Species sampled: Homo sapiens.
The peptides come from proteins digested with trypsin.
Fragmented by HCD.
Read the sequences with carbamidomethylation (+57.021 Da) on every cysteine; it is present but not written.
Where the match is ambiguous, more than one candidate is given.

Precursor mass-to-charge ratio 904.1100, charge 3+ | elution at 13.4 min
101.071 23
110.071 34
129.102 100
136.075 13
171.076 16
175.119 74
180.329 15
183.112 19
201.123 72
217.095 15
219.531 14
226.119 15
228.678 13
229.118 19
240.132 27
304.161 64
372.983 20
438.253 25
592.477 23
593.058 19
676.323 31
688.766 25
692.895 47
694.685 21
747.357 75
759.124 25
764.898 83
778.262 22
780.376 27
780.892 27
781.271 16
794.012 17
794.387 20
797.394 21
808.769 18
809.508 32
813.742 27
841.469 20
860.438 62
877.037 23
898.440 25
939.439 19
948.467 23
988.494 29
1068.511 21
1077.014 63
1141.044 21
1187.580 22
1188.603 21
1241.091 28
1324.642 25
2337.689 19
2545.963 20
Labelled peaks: 175.119 is y1, 304.161 is y2, 676.323 is y6, 747.357 is y7, 860.438 is y8, 988.494 is y9, 1187.580 is y11, 1324.642 is y12, 948.467 is y17++, 1077.014 is y19++, 1141.044 is y20++, 1241.091 is y22++, 229.118 is b2, 797.394 is b14++, 1068.511 is y19-NH3++, 201.123 is a2, 101.071 is immonium Q, 110.071 is immonium H
Candidates:
- EVAEKQEATRQDHAQQLATAAEER with an M+1 precursor [fairly confident]
Mods: none
Theoretical neutral mass: 2708.3114 Da
Intensity explained: 44%
Bonds covered: 13 of 23
From protein: Nuclear mitotic apparatus protein 1 (NUMA1, Q14980)
Residues: 569-592
Measured neutral mass: 2709.308 Da (M+1 peak)
Stretches of unproven order: E1-V2, A3-E4, Q6-E7, A8-D12, T19-E22